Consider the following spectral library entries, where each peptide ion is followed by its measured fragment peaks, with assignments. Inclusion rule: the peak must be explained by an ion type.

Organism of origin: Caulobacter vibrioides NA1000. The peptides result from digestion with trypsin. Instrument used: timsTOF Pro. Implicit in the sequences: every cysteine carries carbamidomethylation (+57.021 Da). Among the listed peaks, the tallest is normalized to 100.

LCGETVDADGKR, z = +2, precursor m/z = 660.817
pk 218.058 1 internal CG, pk 246.126 7 a_2, pk 274.121 18 b_2, pk 288.118 2 internal GET, pk 331.141 7 b_3,
pk 343.209 1 y_3-NH3, pk 347.101 13 internal CGE, pk 360.235 28 y_3, pk 432.191 5 a_4, pk 442.177 1 b_4-H2O,
pk 448.149 5 internal CGET, pk 460.186 12 b_4, pk 475.261 7 y_4, pk 529.269 1 y_5-NH3, pk 533.238 2 a_5,
pk 543.221 5 b_5-H2O, pk 546.299 28 y_5, pk 561.232 4 b_5, pk 595.264 10 y_11-H2O^2, pk 642.293 11 b_6-H2O,
pk 760.394 35 y_7, pk 775.328 4 b_7, pk 843.424 3 y_8-H2O, pk 861.442 54 y_8, pk 961.390 2 b_9,
pk 972.475 3 y_9-H2O, pk 990.485 16 y_9, pk 1029.493 10 y_10-H2O, pk 1047.506 100 y_10, pk 1190.519 11 y_11-NH3,
pk 1207.537 91 y_11
P(correct): 99%